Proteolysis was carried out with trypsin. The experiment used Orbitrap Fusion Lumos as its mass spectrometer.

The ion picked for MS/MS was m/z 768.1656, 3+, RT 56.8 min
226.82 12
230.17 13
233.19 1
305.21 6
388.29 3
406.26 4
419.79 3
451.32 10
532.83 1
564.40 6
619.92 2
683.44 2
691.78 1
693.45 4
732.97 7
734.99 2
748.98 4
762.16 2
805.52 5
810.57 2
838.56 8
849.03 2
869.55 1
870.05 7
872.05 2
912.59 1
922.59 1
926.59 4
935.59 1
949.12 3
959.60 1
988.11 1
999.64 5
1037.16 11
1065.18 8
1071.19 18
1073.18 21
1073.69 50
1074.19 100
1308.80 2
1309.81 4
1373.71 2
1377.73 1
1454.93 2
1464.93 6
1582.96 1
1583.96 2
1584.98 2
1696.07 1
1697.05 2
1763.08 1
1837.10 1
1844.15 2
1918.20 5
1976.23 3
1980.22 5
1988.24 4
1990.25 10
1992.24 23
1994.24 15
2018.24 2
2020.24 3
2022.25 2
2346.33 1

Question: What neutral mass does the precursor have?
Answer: Applying (m/z − 1.00728) × 3 yields 2301.475 Da.

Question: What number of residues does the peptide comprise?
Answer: Its length is 9 residues.

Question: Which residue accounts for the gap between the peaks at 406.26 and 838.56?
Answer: The spacing comes out at 432.30. That corresponds to lysine (K) with a TMTpro tag, residue mass 432.30.

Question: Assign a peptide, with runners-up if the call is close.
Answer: {"(tmtpro)-TK(tmtpro)PEK(tmtpro)LELK(tmtpro)": "99%"}

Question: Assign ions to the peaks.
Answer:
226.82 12 unknown
230.17 13 unknown
233.19 1 unknown
305.21 6 tag ion
388.29 3 unknown
406.26 4 b_1
419.79 3 b_2++
451.32 10 y_1
532.83 1 b_4++
564.40 6 y_2
619.92 2 y_5++
683.44 2 unknown
691.78 1 unknown
693.45 4 y_3
732.97 7 y_7++
734.99 2 unknown
748.98 4 b_5++
762.16 2 p-H2O+++
805.52 5 b_6++
810.57 2 a_2
838.56 8 b_2
849.03 2 unknown
869.55 1 unknown
870.05 7 b_7++
872.05 2 unknown
912.59 1 unknown
922.59 1 unknown
926.59 4 b_8++
935.59 1 unknown
949.12 3 y_8++
959.60 1 unknown
988.11 1 unknown
999.64 5 unknown
1037.16 11 unknown
1065.18 8 unknown
1071.19 18 unknown
1073.18 21 unknown
1073.69 50 unknown
1074.19 100 unknown
1308.80 2 unknown
1309.81 4 unknown
1373.71 2 unknown
1377.73 1 unknown
1454.93 2 unknown
1464.93 6 y_7
1582.96 1 unknown
1583.96 2 unknown
1584.98 2 unknown
1696.07 1 unknown
1697.05 2 unknown
1763.08 1 unknown
1837.10 1 unknown
1844.15 2 unknown
1918.20 5 unknown
1976.23 3 unknown
1980.22 5 unknown
1988.24 4 unknown
1990.25 10 unknown
1992.24 23 unknown
1994.24 15 unknown
2018.24 2 unknown
2020.24 3 unknown
2022.25 2 unknown
2346.33 1 unknown